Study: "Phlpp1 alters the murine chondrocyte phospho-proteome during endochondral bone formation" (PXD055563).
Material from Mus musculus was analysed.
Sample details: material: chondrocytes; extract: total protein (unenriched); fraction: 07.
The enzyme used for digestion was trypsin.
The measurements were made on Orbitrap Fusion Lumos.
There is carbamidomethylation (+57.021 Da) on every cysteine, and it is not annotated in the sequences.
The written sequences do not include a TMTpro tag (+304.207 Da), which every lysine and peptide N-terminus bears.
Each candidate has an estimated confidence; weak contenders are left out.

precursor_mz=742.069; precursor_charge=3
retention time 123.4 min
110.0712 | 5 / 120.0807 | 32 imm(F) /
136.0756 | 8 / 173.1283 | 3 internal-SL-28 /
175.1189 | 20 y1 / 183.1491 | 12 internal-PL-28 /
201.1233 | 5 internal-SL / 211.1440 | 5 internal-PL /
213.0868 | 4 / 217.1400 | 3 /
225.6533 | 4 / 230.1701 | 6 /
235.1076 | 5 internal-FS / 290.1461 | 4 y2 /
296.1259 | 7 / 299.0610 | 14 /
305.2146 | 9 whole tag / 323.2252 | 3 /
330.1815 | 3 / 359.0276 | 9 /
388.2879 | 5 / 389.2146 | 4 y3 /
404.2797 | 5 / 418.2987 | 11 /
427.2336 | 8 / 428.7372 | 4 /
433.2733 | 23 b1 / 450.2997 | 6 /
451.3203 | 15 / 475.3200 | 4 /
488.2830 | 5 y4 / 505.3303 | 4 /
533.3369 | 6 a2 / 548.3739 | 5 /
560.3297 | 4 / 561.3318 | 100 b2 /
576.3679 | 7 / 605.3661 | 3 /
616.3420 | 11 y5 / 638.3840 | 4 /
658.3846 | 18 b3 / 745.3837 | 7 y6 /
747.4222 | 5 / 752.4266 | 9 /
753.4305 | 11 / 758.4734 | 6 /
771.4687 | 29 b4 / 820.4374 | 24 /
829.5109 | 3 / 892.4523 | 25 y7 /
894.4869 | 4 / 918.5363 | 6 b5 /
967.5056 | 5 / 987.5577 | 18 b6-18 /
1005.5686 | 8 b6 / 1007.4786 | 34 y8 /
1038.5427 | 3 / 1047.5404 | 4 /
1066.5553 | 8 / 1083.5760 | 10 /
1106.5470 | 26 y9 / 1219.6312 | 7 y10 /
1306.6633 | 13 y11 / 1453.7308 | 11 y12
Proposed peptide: QQPLFSLVDFEQVVDR
Assignment confidence: confident
Elemental formula: C95[13C]7H159N23[15N]2O30
Monoisotopic mass: 2223.1860 Da
Intensity explained: 64%
Protein match: Gamma-tubulin complex component 4 (Tubgcp4, Q9D4F8)
Precursor neutral mass: 2223.185 Da